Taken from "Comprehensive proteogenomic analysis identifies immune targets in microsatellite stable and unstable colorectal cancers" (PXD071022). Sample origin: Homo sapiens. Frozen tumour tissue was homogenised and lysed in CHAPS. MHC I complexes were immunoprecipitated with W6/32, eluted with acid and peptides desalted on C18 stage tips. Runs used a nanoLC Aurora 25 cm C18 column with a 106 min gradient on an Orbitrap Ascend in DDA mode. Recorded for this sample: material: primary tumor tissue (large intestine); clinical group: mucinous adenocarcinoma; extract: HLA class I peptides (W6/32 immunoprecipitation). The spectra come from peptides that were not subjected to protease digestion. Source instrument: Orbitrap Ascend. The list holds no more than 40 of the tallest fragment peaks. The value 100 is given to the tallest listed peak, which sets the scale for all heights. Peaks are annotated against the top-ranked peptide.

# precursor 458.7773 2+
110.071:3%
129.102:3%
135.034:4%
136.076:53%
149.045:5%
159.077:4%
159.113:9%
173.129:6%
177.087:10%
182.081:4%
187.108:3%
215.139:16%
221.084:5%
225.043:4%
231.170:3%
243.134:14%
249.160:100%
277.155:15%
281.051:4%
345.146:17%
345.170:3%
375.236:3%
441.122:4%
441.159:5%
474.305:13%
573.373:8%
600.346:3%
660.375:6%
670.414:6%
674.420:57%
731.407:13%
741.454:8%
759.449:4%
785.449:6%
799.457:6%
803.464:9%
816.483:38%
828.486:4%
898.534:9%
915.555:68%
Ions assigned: 215.139 [a2] | 243.134 [b2] | 375.236 [y3] | 474.305 [y4] | 573.373 [y5] | 674.420 [y6] | 785.449 [y7-18] | 803.464 [y7]
Interpretation: LETVVRTV
Match confidence: 99%
Mods: none
Chemical formula: C40H73N11O13
Calculated mass: 915.5389 Da
Mass error: +1.2 ppm
Matched intensity: 23%
Bond coverage: 5 of 7
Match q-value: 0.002
Protein's organism: Homo sapiens
Residues the ladder does not order: R6-V8